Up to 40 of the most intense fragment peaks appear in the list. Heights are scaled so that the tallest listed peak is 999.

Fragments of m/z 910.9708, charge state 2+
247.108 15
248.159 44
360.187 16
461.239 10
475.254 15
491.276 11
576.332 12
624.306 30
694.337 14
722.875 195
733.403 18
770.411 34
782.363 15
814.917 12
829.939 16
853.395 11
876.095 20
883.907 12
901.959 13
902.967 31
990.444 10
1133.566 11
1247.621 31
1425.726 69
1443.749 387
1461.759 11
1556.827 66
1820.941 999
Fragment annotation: y2 +TK (248.159), y4 +KD (491.276), y6 +EI (733.403), y11 (1133.566), y12 +N (1247.621), y12^2 (624.306), y14 +PV (1443.749), y15 +I (1556.827), b4 (475.254), y14-H2O (1425.726), y15-NH3^2 (770.411), b2-H2O (247.108), b3-H2O (360.187), prec-H2O^2 (901.959), prec (1820.941)
Candidate: YTIPVNGGNATEIKDTK
Posterior probability: 99%
PTMs: none
Theoretical neutral mass: 1819.9316 Da
Error: -2.5 ppm
Intensity explained: 83%
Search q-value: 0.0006
Protein match: Peptidase S9, prolyl oligopeptidase active site domain protein (Fjoh_0636, A5FM97)
Species: Flavobacterium johnsoniae
Cleavage: one end was not made by the enzyme
Residues the ladder does not order: Y1-T2, G7-T11, E12-I13, K14-D15, T16-K17

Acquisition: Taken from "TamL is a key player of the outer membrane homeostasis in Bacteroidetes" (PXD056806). Sample organism: Flavobacterium johnsoniae. Conditions of this sample: medium: CYE medium. Enzyme: trypsin. MS instrument: timsTOF Pro.